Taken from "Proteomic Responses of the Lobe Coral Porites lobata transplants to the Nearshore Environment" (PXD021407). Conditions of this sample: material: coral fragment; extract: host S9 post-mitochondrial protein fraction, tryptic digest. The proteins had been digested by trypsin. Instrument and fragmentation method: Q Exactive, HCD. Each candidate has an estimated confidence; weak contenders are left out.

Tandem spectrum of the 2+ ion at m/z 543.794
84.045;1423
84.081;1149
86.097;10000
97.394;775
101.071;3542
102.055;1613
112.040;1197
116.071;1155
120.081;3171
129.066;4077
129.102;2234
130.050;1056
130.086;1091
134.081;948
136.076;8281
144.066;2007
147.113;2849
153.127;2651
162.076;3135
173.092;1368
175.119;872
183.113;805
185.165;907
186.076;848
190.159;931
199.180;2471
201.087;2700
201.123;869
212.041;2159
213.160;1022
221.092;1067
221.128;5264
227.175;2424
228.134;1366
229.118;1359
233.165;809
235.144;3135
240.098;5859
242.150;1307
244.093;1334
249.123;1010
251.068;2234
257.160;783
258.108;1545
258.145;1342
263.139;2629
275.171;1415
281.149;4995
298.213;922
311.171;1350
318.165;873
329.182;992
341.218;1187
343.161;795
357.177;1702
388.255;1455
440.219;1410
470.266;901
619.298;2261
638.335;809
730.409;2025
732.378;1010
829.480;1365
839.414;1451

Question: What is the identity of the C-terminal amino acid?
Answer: Lysine, written K.

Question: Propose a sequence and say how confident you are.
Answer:
1) [Acetyl]-SQVENVIQK (99%)

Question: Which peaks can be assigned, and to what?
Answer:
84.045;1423 E-H2O immonium
84.081;1149 K-NH3 immonium
86.097;10000 L/I immonium
97.394;775 ?
101.071;3542 Q immonium
102.055;1613 a(1)
112.040;1197 ?
116.071;1155 ?
120.081;3171 ?
129.066;4077 ?
129.102;2234 y(1)-H2O
130.050;1056 b(1)
130.086;1091 y(1)-NH3
134.081;948 ?
136.076;8281 ?
144.066;2007 ?
147.113;2849 y(1)
153.127;2651 ?
162.076;3135 ?
173.092;1368 ?
175.119;872 ?
183.113;805 ?
185.165;907 ?
186.076;848 ?
190.159;931 ?
199.180;2471 ?
201.087;2700 ?
201.123;869 ?
212.041;2159 ?
213.160;1022 ?
221.092;1067 ?
221.128;5264 ?
227.175;2424 ?
228.134;1366 ?
229.118;1359 ?
233.165;809 ?
235.144;3135 ?
240.098;5859 b(2)-H2O
242.150;1307 ?
244.093;1334 ?
249.123;1010 ?
251.068;2234 ?
257.160;783 y(2)-H2O
258.108;1545 b(2)
258.145;1342 y(2)-NH3
263.139;2629 ?
275.171;1415 y(2)
281.149;4995 ?
298.213;922 ?
311.171;1350 ?
318.165;873 ?
329.182;992 a(3)
341.218;1187 internal-VIQ
343.161;795 internal-VEN
357.177;1702 b(3)
388.255;1455 y(3)
440.219;1410 ?
470.266;901 y(8)-H2O²⁺
619.298;2261 ?
638.335;809 ?
730.409;2025 y(6)
732.378;1010 ?
829.480;1365 y(7)
839.414;1451 ?

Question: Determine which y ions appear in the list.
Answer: y1, y2, y3, y6 and y7.

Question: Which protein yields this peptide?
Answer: Tropomyosin (PLOB_00017817, A0ABN8NG79), residues 2 to 10.